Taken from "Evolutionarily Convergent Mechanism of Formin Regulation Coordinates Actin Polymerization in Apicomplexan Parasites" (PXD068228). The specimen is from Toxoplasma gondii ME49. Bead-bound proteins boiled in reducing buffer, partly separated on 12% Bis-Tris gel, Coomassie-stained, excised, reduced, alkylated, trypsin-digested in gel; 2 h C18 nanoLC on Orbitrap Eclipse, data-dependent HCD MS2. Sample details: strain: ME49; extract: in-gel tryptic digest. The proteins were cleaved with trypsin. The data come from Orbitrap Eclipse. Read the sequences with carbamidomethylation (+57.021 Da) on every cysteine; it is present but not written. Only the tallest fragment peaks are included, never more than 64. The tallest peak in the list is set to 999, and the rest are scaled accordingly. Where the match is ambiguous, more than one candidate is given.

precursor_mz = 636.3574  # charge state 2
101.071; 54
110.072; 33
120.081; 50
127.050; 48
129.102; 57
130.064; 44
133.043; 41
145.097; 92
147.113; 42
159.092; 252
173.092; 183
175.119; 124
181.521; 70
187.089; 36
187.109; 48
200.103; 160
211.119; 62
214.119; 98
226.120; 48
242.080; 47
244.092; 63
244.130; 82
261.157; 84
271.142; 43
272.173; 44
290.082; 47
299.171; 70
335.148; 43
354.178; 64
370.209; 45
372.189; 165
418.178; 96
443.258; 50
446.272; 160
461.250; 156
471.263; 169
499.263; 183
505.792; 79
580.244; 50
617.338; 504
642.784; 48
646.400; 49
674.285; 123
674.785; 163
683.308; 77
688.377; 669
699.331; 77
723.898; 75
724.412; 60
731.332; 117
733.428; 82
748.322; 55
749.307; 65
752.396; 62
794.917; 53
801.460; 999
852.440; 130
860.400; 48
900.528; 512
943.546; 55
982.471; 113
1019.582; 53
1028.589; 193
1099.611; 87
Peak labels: 801.460 y9 | 688.377 y8 | 900.528 y10 | 617.338 y7 | 1028.589 y11 | 173.092 b2 | 471.263 b5 | 372.189 b4 | 200.103 internal AQ | 461.250 y5 | 175.119 y1 | 145.097 a2 | 244.130 b3 | 505.792 y11-H2O++ | 299.171 internal AQV | 354.178 b4-H2O | 101.071 imm(Q) | 226.120 b3-H2O | 187.109 internal VS | 370.209 internal AAQV | 271.142 internal AAQ
Interpretation: TAAQVLAGVSAGAR (secure, 99%)
Monoisotopic mass: 1270.6993 Da | Intensity explained: 58% | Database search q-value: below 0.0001 | Protein: Eukaryotic translation initiation factor 3 subunit H (TGME49_251500, A0A125YRK5) | Organism: Toxoplasma gondii | Neutral mass: 1270.700 Da